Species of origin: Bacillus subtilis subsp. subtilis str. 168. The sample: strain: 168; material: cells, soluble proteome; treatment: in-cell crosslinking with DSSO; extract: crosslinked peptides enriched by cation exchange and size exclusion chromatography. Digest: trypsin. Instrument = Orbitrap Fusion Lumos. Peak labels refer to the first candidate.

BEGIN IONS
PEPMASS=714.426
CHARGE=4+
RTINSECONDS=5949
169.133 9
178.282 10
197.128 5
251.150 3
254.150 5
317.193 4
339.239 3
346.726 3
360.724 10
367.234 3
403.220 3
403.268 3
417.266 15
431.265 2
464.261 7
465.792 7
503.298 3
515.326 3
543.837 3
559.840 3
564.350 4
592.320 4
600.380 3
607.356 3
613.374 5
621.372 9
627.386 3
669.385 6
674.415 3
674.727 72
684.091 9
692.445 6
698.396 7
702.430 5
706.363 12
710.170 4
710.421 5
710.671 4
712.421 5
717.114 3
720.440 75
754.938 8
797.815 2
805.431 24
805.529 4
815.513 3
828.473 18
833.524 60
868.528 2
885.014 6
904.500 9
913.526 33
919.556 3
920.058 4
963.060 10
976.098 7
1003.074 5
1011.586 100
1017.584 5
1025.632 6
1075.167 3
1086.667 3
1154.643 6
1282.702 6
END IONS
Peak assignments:
m/z 317.193: y3
m/z 464.261: y4
m/z 592.320: y5
m/z 706.363: y6
m/z 805.431: y7
m/z 403.220: y7++
m/z 904.500: y8
m/z 1017.584: y9
m/z 1154.643: y10
m/z 1282.702: y11
m/z 698.396: y12++
m/z 754.938: y13++
m/z 828.473: y14++
m/z 885.014: y15++
m/z 913.526: y16++
m/z 963.060: y17++
m/z 1011.586: y18++
m/z 674.727: y18+++
m/z 712.421: y19+++
m/z 251.150: b2
m/z 564.350: b5
m/z 621.372: b6
m/z 720.440: b7
m/z 360.724: b7++
m/z 833.524: b8
m/z 417.266: b8++
m/z 465.792: b9++
m/z 515.326: b10++
m/z 1086.667: b11
m/z 543.837: b11++
m/z 600.380: b12++
m/z 919.556: b17++
m/z 613.374: b17+++
m/z 976.098: b18++
m/z 1025.632: b19++
m/z 684.091: b19+++
m/z 1075.167: b20++
m/z 717.114: b20+++
m/z 797.815: b22+++
m/z 1003.074: y18-NH3++
m/z 702.430: b7-H2O
m/z 815.513: b8-H2O
m/z 692.445: a7
m/z 805.529: a8
m/z 710.170: precursor-NH3++++
m/z 169.133: internal-PV-CO
m/z 197.128: internal-PV
m/z 254.150: internal-PVG
m/z 367.234: internal-GVIP
m/z 431.265: internal-GIFL
m/z 627.386: internal-PVGIFL
m/z 710.421: precursor-NH3++++ iso1
m/z 710.671: precursor-NH3++++ iso2
m/z 920.058: b17++ iso1
Call: LHSLLGVIPVGIFLIQHLVVNQFAAR
Probability correct: 99%
Lower-ranked matches: none found
Formula: C136H220N36O31 | Matched intensity: 94% | Bond coverage: 20 of 25 | Observed mass: 2853.675 Da | Residues the ladder does not order: L1-H2, S3-L5, A24-R26